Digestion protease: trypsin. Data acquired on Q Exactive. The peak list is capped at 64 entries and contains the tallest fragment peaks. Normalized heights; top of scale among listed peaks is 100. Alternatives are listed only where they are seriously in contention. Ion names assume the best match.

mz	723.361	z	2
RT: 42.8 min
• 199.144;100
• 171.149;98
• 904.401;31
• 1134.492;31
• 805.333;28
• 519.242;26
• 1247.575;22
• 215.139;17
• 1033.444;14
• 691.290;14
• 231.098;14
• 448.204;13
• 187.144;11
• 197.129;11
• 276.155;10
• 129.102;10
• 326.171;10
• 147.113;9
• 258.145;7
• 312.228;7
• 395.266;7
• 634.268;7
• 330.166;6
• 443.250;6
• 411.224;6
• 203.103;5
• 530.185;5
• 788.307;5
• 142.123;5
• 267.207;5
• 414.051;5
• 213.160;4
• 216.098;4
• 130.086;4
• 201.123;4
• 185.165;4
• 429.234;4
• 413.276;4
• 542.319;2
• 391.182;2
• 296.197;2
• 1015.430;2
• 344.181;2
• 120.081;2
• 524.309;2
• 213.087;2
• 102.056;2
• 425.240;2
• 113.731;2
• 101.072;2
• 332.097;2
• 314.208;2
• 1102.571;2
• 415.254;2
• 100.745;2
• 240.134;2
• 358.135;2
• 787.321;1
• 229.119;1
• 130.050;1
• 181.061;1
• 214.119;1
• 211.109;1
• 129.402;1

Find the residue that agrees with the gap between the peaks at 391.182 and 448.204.
They sit 57.022 apart, and that matches glycine (G) (residue mass 57.021).

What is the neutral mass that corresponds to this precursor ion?
Take the m/z, subtract 1.00728, multiply what remains by 2, and you get 1444.707 Da.

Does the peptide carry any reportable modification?
None.

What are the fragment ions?
147.113 is y1 +K, 276.155 is y2 +E, 391.182 is y3 +D, 448.204 is y4 +G, 519.242 is y5 +A, 634.268 is y6 +D, 691.290 is y7 +G, 805.333 is y8 +N, 904.401 is y9 +V, 1033.444 is y10 +E, 1134.492 is y11 +T, 1247.575 is y12 +I, 199.144 is b2 +VV, 312.228 is b3 +I, 413.276 is b4 +T, 542.319 is b5 +E, 129.102 is y1-H2O, 130.086 is y1-NH3, 258.145 is y2-H2O, 787.321 is y8-H2O, 788.307 is y8-NH3, 1015.430 is y10-H2O, 395.266 is b4-H2O, 524.309 is b5-H2O, 171.149 is a2, 185.165 is int(VI-CO), 187.144 is int(IT-CO), 197.129 is int(IT-H2O), 201.123 is int(EV-CO), 203.103 is int(TE-CO), 211.109 is int(EV-H2O), 213.087 is int(TE-H2O), 213.160 is int(VI), 214.119 is int(VN), 215.139 is int(IT), 229.119 is int(EV), 231.098 is int(TE), 296.197 is int(VIT-H2O), 314.208 is int(VIT), 326.171 is int(ITE-H2O), 330.166 is int(TEV), 344.181 is int(ITE), 358.135 is int(NGDA), 443.250 is int(VITE), 102.056 is E immonium

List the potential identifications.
{"VVITEVNGDAGDEK": "99%"}

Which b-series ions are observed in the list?
b2, b3, b4 and b5.